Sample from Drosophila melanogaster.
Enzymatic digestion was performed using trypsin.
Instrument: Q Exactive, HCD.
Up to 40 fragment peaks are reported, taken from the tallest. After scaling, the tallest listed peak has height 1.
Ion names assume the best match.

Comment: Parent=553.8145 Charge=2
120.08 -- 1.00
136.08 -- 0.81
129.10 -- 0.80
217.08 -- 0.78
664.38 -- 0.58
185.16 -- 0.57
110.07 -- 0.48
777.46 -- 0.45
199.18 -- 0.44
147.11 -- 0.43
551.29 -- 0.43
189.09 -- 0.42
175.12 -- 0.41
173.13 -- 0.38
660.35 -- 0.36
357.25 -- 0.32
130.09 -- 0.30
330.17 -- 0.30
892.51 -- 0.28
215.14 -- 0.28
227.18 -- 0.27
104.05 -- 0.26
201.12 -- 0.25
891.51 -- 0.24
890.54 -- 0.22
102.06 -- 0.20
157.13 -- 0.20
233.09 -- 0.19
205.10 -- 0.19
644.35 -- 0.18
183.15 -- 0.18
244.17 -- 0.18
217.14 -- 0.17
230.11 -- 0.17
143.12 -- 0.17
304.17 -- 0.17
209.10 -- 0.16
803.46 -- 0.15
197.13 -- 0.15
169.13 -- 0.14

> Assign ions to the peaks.
y(1) at 175.12, y(4) at 551.29, y(5) at 664.38, y(6) at 777.46, y(7) at 890.54, b(2) at 217.08, b(3) at 330.17, a(2) at 189.09, imm(E) at 102.06, imm(Y) at 136.08

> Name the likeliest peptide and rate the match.
SEILLYVNR, probability 99%

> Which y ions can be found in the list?
y1, y4, y5, y6 and y7.